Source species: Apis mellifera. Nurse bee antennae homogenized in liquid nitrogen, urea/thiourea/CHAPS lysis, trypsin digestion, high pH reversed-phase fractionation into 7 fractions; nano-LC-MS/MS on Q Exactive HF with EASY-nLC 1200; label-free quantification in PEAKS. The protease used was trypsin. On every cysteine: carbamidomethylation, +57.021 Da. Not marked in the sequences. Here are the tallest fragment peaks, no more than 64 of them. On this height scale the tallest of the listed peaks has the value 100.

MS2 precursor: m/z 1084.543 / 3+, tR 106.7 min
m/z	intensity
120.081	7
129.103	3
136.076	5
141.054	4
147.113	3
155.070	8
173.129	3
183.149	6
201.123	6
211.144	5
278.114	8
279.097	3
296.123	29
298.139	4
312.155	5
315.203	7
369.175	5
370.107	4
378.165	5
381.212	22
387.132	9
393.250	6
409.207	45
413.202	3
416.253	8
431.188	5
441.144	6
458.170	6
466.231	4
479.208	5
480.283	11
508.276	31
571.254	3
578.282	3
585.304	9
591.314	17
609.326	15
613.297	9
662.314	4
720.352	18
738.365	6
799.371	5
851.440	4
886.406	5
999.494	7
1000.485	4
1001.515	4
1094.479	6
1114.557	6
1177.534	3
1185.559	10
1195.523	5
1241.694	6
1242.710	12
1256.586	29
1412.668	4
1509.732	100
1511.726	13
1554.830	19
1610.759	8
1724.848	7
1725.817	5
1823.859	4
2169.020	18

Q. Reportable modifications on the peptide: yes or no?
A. Yes, this peptide has cyclisation to pyroglutamate on the N-terminus.

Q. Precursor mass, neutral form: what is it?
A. The neutral mass is 3250.607 Da, from (m/z − 1.00728) × 3.

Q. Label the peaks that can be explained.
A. 147.113 (y1 +K) | 315.203 (y3 +PA) | 416.253 (y4 +T) | 662.314 (y6 +MD) | 799.371 (y7 +H) | 886.406 (y8 +S) | 999.494 (y9 +L) | 1185.559 (y11 +AD) | 1256.586 (y12 +A) | 1412.668 (y14 +GV) | 1509.732 (y15 +P) | 1610.759 (y16 +T) | 1724.848 (y17 +N) | 1823.859 (y18 +V) | 296.123 (b3 +[Gln->pyro-Glu]-QSP) | 409.207 (b4 +L) | 508.276 (b5 +V) | 609.326 (b6 +T) | 738.365 (b7 +E) | 851.440 (b8 +L) | 129.103 (y1-H2O) | 201.123 (y2-NH3) | 278.114 (b3-H2O) | 279.097 (b3-NH3) | 591.314 (b6-H2O) | 720.352 (b7-H2O) | 381.212 (a4) | 480.283 (a5) | 183.149 (internal PL-CO) | 211.144 (internal PL) | 378.165 (internal YDV) | 136.076 (Y immonium)

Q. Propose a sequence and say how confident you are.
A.
1) [Gln->pyro-Glu]-QSPLVTELSLYDVVNTPGVAADLSHMDTPAK - confident

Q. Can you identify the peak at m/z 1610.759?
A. Identity of m/z 1610.759: y16 - the last 16 residues (TPGVAADLSHMDTPAK), charge 1+.